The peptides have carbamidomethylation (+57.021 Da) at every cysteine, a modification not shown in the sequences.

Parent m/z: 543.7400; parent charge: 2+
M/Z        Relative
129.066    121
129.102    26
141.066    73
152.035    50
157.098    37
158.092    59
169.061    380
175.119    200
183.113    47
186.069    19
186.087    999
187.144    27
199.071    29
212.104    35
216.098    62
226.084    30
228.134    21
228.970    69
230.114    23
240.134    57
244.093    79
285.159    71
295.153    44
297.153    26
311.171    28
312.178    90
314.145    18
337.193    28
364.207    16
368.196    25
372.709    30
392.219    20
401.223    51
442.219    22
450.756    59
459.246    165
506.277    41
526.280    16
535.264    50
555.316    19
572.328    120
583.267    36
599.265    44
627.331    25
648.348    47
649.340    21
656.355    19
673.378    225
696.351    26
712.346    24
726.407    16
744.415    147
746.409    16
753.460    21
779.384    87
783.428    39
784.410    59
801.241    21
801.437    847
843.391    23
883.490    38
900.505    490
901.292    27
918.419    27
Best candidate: NEM(ox)INYMR (60%); NEMINYM(ox)R (30%)
The doubt is over which residue is modified.
Neutral mass: 1085.465 Da
Annotation (first sequence):
175.119,y1 +R
583.267,y4 +NYM
696.351,y5 +I
843.391,y6 +M(ox)
244.093,b2 +NE
158.092,y1-NH3
779.384,y6-CH4SO
226.084,b2-H2O
216.098,a2

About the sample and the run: The sample: organism: Metallosphaera javensis and Candidatus Micrarchaeota ARM-1; material: whole cells; treatment: co-culture with symbiont ARM-1. The enzyme used for digestion was trypsin. For these measurements the instrument was Orbitrap Exploris 480 and fragmentation was done by HCD.